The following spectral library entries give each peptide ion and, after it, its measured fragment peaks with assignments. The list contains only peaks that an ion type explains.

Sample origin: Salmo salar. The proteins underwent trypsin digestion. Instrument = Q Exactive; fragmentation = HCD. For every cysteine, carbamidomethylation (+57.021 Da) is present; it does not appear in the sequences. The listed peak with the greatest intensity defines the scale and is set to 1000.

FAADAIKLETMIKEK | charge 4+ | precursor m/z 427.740
<peaks>
(120.081, 1000) immonium F
(129.103, 423) y1-18
(130.086, 25) y1-17
(143.082, 79) int(AA)
(147.113, 23) y1
(159.076, 56) int(AD-28)
(187.072, 43) int(AD)
(191.118, 139) a2
(219.113, 60) b2
(242.186, 56) int(IK)
(258.109, 103) int(AAD)
(258.145, 93) y2-18
(276.155, 83) y2
(329.146, 18) int(AADA)
(371.230, 20) int(KLE)
(386.239, 21) y3-18
(404.250, 80) y3
(517.333, 73) y4
(560.327, 79) y9(2+)
(648.368, 40) y5
(749.424, 57) y6
(878.457, 80) y7
(991.549, 84) y8
(1119.641, 25) y9
</peaks>
Confidence: confident, 99%

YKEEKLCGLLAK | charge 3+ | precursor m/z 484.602
<peaks>
(102.056, 58) immonium E
(129.102, 1000) y1-18
(130.087, 184) y1-17
(136.076, 520) immonium Y
(147.113, 142) y1
(218.149, 74) y2
(331.142, 54) int(LCG)
(331.234, 27) y3
(501.342, 22) y5
(571.819, 20) y10-18(2+)
(661.368, 59) y6
(774.451, 30) y7
</peaks>
Confidence: confident, 99%

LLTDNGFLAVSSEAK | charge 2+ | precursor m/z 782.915
<peaks>
(120.081, 529) immonium F
(129.102, 1000) y1-18
(147.112, 101) y1
(199.181, 918) a2
(217.082, 161) int(TD)
(218.150, 286) y2
(227.176, 280) b2
(375.148, 164) int(SSEA)
(434.223, 143) y4
(521.254, 520) y5
(620.321, 201) y6
(691.365, 582) y7
(804.446, 734) y8
(1122.563, 203) y11
</peaks>
Confidence: confident, 99%